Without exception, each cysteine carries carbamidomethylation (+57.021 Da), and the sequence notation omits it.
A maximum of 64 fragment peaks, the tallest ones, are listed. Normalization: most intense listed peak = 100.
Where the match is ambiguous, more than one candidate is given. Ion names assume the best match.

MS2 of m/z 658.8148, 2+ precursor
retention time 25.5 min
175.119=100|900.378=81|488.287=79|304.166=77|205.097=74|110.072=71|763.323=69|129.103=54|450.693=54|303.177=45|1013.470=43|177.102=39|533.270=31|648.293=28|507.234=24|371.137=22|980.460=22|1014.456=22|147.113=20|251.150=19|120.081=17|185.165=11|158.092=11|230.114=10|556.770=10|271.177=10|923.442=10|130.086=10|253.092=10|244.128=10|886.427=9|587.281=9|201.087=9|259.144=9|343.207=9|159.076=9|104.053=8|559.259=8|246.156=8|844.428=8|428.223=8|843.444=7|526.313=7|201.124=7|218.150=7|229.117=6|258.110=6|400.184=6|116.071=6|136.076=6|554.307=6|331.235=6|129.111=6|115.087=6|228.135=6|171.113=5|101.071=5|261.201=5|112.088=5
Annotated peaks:
* 175.119 = y1
* 303.177 = y2
* 533.270 = y4
* 648.293 = y5
* 763.323 = y6
* 900.378 = y7
* 450.693 = y7^2
* 1013.470 = y8
* 507.234 = y8^2
* 556.770 = y9^2
* 205.097 = b2
* 304.166 = b3
* 554.307 = b5
* 1014.456 = b9
* 158.092 = y1-17
* 177.102 = a2
* 526.313 = a5
* 230.114 = internal EQ-28
* 251.150 = internal LH
* 253.092 = internal HD
* 258.110 = internal EQ
* 101.071 = imm Q
* 110.072 = imm H
* 112.088 = imm R-17
* 120.081 = imm F
Rank 1: GFVLHDDTEQR
Confidence in the match: near certain
Mods: none
Elemental formula: C56H85N17O20
Cleavages seen: 8 of 10
Protein: UPF0301 protein MXAN_2022 (MXAN_2022, Q1DAS2)
Location: 79-89
Order not shown by the fragments: G1-F2, T8-E9

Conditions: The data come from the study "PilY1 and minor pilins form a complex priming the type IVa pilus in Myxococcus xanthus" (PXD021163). The sample was sourced from Myxococcus xanthus DK 1622. Sample details: strain: DK1622 derivative. Digestion protease: trypsin. For these measurements the instrument was Q Exactive.